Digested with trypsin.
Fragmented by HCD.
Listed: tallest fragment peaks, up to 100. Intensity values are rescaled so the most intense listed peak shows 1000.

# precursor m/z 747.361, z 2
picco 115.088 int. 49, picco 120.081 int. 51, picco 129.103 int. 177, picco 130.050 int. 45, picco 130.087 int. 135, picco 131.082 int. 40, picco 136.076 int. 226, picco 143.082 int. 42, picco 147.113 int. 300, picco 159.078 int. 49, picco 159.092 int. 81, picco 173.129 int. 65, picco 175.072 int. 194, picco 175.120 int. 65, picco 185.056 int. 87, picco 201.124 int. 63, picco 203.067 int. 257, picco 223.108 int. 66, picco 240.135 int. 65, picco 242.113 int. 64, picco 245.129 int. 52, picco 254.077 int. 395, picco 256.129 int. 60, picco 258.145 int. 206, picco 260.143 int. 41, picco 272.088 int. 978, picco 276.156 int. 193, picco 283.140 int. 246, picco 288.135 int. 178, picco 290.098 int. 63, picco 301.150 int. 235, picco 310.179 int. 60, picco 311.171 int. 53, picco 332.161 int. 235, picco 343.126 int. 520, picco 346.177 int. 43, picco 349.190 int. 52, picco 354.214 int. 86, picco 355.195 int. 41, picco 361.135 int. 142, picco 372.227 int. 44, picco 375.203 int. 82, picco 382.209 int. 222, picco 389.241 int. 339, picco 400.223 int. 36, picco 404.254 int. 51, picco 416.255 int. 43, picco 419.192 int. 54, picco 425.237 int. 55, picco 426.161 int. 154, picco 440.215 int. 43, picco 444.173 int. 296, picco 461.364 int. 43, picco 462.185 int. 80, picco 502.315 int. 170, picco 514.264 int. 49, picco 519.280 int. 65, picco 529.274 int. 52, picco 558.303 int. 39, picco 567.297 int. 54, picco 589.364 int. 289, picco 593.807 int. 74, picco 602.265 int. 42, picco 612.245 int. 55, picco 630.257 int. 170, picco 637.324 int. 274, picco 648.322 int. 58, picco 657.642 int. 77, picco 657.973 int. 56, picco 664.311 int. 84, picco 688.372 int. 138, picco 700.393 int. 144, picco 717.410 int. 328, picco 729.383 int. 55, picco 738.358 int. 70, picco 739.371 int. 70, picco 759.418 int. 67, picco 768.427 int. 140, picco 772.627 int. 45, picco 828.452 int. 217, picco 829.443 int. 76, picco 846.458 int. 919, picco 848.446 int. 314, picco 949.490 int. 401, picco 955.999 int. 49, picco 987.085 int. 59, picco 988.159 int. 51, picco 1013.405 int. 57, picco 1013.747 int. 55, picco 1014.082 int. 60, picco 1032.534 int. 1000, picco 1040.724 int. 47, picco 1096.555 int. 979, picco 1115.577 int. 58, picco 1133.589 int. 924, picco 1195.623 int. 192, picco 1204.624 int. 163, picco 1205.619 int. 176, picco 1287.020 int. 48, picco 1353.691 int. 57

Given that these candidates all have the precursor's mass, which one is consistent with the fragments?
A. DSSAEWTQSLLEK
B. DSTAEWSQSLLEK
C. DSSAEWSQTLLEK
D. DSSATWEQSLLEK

Best fit: D
Number of matched b and y ions: 12 for A, 7 for B, 10 for C and 14 for D.

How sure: 99%
Matched peaks: 1032.53 [y8]; 272.09 [b3-18]; 1133.59 [y9]; 846.46 [y7]; 343.13 [b4-18]; 389.24 [y3]; 717.41 [y6]; 147.11 [y1]; 444.17 [b5-18]; 589.36 [y5]; 637.32 [y11-18^2+]; 203.07 [b2]; 828.45 [y7-18]; 258.15 [y2-18]; 175.07 [a2]; 276.16 [y2]; 288.14 [TW internal]; 129.10 [y1-18]; 1205.62 [y10 13C]; 630.26 [b6-18]; 1204.62 [y10]; 700.39 [y6-17]; 361.14 [b4]; 130.09 [y1-17]; 185.06 [b2-18]; 159.09 [imm. W]; 462.19 [b5]; 829.44 [y7-17]; 593.81 [y10-18^2+]; 738.36 [precursor-18^2+]; 173.13 [SL-28 internal]; 201.12 [SL internal]; 290.10 [b3]; 1115.58 [y9-18]; 567.30 [y9^2+]; 159.08 [SA internal]; 131.08 [SA-28 internal]